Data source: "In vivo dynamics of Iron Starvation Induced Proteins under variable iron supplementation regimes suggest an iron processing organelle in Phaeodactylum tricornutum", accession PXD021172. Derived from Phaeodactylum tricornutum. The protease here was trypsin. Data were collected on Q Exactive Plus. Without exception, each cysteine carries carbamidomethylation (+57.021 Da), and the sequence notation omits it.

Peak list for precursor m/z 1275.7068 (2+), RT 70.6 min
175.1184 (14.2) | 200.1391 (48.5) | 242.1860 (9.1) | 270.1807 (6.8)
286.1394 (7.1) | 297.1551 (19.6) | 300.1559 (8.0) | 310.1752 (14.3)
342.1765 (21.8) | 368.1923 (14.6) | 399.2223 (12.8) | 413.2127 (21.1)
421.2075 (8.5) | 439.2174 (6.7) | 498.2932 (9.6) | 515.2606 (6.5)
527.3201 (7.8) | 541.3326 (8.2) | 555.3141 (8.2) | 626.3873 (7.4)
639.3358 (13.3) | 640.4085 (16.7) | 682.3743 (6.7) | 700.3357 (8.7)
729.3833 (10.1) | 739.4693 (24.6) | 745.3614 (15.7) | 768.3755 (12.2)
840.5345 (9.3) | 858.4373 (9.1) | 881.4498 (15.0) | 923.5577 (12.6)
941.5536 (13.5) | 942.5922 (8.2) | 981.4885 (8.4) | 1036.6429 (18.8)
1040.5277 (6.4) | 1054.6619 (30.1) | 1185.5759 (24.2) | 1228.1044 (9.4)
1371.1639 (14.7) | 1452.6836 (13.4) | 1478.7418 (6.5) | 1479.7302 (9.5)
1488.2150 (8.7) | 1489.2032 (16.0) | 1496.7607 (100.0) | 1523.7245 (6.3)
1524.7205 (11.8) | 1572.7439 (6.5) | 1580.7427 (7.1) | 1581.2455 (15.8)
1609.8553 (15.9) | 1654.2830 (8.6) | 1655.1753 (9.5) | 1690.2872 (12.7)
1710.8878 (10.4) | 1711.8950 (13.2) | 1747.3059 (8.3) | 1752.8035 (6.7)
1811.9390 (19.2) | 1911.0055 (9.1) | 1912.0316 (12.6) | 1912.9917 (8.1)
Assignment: LKLGEVVTTIPTIGFNVETVEYK - confident
Mods: none
Chemical formula: C118H192N26O36
Calculated mass: 2549.3993 Da
Intensity explained: 42%
Protein: ADP-ribosylation factor (Arf1, B7FR50)
Location: 37-59
Taxon: Phaeodactylum tricornutum
Measured neutral mass: 2549.399 Da
Order not shown by the fragments: L1-K2, L3-E5, P11-I13, G14-F15, N16-V17, T19-V20, Y22-K23
Annotated peaks: y2 = 310.1752 | y3 = 439.2174 | y5 = 639.3358 | y6 = 768.3755 | y8 = 981.4885 | y10 = 1185.5759 | y13 = 1496.7607 | y14 = 1609.8553 | y15 = 1710.8878 | y16 = 1811.9390 | y17 = 1911.0055 | b2 = 242.1860 | b5 = 541.3326 | b7 = 739.4693 | y3-H2O = 421.2075 | y13-H2O = 1478.7418 | y13-NH3 = 1479.7302 | b9-H2O = 923.5577 | b10-H2O = 1036.6429 | internal GEV = 286.1394 | internal LGE = 300.1559 | internal LGEV = 399.2223 | y15 M+1 = 1711.8950